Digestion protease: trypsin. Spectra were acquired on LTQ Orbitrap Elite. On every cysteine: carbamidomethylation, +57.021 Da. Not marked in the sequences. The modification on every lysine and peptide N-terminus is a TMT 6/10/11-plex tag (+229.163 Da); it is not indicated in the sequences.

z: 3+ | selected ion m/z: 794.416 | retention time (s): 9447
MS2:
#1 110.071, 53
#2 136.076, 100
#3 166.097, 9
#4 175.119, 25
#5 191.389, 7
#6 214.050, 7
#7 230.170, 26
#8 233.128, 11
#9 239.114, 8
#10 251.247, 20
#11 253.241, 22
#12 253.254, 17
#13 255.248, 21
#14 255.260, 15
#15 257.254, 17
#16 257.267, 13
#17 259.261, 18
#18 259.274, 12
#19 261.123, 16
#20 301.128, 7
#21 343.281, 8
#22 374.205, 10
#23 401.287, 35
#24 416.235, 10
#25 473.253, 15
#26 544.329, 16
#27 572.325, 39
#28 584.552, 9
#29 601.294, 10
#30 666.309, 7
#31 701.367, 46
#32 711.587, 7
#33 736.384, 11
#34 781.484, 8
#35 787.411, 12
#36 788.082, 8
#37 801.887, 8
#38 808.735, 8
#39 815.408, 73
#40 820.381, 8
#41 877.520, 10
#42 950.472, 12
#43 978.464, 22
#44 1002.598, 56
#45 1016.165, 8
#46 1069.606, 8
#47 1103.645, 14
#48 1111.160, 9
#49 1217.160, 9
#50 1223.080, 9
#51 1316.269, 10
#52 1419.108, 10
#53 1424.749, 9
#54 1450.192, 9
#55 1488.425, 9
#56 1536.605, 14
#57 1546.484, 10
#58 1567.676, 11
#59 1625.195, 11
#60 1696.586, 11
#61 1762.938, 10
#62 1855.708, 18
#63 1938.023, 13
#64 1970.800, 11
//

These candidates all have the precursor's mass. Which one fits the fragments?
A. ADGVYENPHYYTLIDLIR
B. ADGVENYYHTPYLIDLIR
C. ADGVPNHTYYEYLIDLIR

Option B, ADGVENYYHTPYLIDLIR. Ion matches (b and y): 7 for A, 11 for B and 6 for C.

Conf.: very strong, 99%
Ions assigned:
| m/z | ion |
|---|---|
| 136.076 | Y immonium |
| 815.408 | b6 |
| 1002.598 | y8 |
| 110.071 | H immonium |
| 701.367 | b5 |
| 572.325 | b4 |
| 401.287 | y3 |
| 230.170 | cleaved tag |
| 175.119 | y1 |
| 978.464 | b7 |
| 544.329 | a4 |
| 261.123 | int PY |
| 473.253 | b3 |
| 1103.645 | y9 |
| 787.411 | a6 |
| 950.472 | a7 |
| 233.128 | int PY-28 |
| 416.235 | b2 |
| 374.205 | int PYL |
| 239.114 | int HT |
| 820.381 | b12^2 |
| 301.128 | int YH |